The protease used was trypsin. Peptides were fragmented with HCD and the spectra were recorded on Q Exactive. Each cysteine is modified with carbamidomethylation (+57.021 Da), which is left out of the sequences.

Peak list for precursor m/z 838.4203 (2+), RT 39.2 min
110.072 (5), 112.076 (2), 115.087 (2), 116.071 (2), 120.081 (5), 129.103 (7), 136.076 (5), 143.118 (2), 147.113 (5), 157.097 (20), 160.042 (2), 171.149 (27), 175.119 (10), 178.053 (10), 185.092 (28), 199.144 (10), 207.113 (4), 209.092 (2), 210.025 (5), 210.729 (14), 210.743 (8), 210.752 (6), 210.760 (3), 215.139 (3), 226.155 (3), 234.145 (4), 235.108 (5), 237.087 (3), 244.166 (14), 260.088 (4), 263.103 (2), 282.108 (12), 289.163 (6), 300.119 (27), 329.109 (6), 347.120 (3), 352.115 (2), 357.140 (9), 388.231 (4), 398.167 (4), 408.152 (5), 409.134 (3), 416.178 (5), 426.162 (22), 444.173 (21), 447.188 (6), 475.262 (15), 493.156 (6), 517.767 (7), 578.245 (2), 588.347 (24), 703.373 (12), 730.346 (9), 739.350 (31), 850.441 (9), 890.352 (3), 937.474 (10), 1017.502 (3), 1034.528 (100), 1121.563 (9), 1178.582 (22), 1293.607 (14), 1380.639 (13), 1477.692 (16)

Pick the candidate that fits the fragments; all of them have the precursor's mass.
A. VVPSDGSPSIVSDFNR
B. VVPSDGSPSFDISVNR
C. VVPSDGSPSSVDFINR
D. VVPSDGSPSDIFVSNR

B (VVPSDGSPSFDISVNR). Series b and y, matched ions: 13 for A, 16 for B, 13 for C and 14 for D.

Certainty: 99%
Assigned peaks:
175.12,y1 +R
289.16,y2 +N
388.23,y3 +V
475.26,y4 +S
588.35,y5 +I
703.37,y6 +D
850.44,y7 +F
937.47,y8 +S
1034.53,y9 +P
517.77,y9++
1121.56,y10 +S
1178.58,y11 +G
1293.61,y12 +D
1380.64,y13 +S
1477.69,y14 +P
199.14,b2 +VV
1017.50,y9-NH3
730.35,y14-H2O++
171.15,a2
157.10,int(PS-CO)
185.09,int(PS)
207.11,int(SF-CO)
235.11,int(SF)
260.09,int(SDG)
263.10,int(FD)
282.11,int(PSD-H2O)
300.12,int(PSD)
347.12,int(SDGS)
357.14,int(PSDG)
444.17,int(PSDGS)
447.19,int(PSFD)
120.08,F immonium